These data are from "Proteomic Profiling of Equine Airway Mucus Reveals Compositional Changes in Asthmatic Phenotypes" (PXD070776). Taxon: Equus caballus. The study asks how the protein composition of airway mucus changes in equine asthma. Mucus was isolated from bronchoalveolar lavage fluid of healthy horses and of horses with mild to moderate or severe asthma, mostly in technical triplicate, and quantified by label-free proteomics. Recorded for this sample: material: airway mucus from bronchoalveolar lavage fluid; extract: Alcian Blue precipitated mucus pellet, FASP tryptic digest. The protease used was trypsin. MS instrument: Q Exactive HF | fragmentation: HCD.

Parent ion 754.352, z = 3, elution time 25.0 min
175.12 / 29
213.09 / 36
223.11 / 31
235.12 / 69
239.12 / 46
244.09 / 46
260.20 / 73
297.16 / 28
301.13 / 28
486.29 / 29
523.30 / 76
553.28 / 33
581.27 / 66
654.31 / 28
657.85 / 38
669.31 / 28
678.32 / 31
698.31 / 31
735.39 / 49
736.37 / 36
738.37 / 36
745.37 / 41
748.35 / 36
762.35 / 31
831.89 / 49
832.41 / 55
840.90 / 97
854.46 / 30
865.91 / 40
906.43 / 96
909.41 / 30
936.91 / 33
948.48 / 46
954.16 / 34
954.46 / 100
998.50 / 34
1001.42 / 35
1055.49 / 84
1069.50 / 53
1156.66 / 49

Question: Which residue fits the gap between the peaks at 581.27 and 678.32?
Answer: The separation is 97.05, consistent with proline (P) at residue mass 97.05.

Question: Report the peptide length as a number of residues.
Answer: Length: 20 residues.

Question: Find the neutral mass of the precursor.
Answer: Take the m/z, subtract 1.00728, multiply what remains by 3, and you get 2260.034 Da.

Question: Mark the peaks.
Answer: y14++ 840.90 | b9 906.43 | y9 1055.49 | y2 260.20 | internal HP 235.12 | b6 581.27 | b10 1069.50 | y14-H2O++ 831.89 | b3 244.09 | internal TH 239.12 | prec-H2O+++ 748.35 | y6 738.37 | b18++ 1001.42 | b17++ 936.91 | a6 553.28 | b14++ 762.35 | b7 678.32 | y15++ 909.41 | internal YH 301.13 | y11-H2O++ 669.31 | b12++ 654.31

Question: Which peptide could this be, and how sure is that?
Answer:
* AN(deam)GVTHPIDYHTTDYADEIK	0.98

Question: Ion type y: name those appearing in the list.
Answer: y2, y6, y9, y14 and y15.

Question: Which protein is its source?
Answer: Synaptic vesicle membrane protein VAT-1 homolog (VAT1, F6XC16), residues 238 to 257.